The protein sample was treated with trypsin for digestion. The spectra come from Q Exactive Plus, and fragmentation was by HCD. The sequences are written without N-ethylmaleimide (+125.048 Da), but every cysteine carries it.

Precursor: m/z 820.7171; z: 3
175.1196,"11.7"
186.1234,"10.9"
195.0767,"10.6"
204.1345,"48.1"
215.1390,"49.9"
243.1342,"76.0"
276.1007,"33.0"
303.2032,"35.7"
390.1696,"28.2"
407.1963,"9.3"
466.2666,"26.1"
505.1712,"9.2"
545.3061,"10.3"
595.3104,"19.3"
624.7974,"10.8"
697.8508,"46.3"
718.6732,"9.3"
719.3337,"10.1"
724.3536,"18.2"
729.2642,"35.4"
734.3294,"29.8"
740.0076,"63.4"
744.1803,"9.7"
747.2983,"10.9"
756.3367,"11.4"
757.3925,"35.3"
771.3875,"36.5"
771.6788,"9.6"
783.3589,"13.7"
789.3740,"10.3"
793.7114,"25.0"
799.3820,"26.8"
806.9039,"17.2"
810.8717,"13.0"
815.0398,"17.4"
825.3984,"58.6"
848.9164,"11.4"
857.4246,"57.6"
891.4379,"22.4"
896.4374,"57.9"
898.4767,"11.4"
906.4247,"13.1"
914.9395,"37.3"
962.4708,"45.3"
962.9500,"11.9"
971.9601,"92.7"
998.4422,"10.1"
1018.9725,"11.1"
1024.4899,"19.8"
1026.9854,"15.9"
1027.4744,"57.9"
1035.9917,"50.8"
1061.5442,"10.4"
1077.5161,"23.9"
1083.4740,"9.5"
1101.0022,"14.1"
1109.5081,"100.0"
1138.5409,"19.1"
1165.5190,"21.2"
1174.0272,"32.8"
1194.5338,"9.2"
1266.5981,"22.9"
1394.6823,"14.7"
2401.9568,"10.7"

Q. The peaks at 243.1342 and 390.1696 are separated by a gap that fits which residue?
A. The spacing of 147.0354 matches methionine (M) with oxidation, whose residue mass is 147.0354.

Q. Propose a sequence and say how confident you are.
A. IEM(+15.99)QNDTAFKQNQATEEYVGK
Posterior probability: 0.99

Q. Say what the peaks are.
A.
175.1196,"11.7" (?)
186.1234,"10.9" (y2-18)
195.0767,"10.6" (?)
204.1345,"48.1" (y2)
215.1390,"49.9" (a2)
243.1342,"76.0" (b2)
276.1007,"33.0" (internal-M(+15.99)Q)
303.2032,"35.7" (y3)
390.1696,"28.2" (b3)
407.1963,"9.3" (?)
466.2666,"26.1" (y4)
505.1712,"9.2" (internal-M(+15.99)QND)
545.3061,"10.3" (?)
595.3104,"19.3" (y5)
624.7974,"10.8" (y11-18^2)
697.8508,"46.3" (y12^2)
718.6732,"9.3" (?)
719.3337,"10.1" (?)
724.3536,"18.2" (y6)
729.2642,"35.4" (?)
734.3294,"29.8" (?)
740.0076,"63.4" (y19^3)
744.1803,"9.7" (?)
747.2983,"10.9" (b6)
756.3367,"11.4" (?)
757.3925,"35.3" (?)
771.3875,"36.5" (y13^2)
771.6788,"9.6" (?)
783.3589,"13.7" (?)
789.3740,"10.3" (?)
793.7114,"25.0" (?)
799.3820,"26.8" (parent-64^3)
806.9039,"17.2" (y14^2)
810.8717,"13.0" (?)
815.0398,"17.4" (parent-17^3)
825.3984,"58.6" (y7)
848.9164,"11.4" (y15-17^2)
857.4246,"57.6" (y15^2)
891.4379,"22.4" (?)
896.4374,"57.9" (y8)
898.4767,"11.4" (?)
906.4247,"13.1" (y16-17^2)
914.9395,"37.3" (y16^2)
962.4708,"45.3" (?)
962.9500,"11.9" (y17-18^2)
971.9601,"92.7" (y17^2)
998.4422,"10.1" (?)
1018.9725,"11.1" (?)
1024.4899,"19.8" (y9)
1026.9854,"15.9" (y18-18^2)
1027.4744,"57.9" (y18-17^2)
1035.9917,"50.8" (y18^2)
1061.5442,"10.4" (?)
1077.5161,"23.9" (y19-64^2)
1083.4740,"9.5" (?)
1101.0022,"14.1" (y19-17^2)
1109.5081,"100.0" (y19^2)
1138.5409,"19.1" (y10)
1165.5190,"21.2" (y20-17^2)
1174.0272,"32.8" (y20^2)
1194.5338,"9.2" (?)
1266.5981,"22.9" (y11)
1394.6823,"14.7" (y12)
2401.9568,"10.7" (?)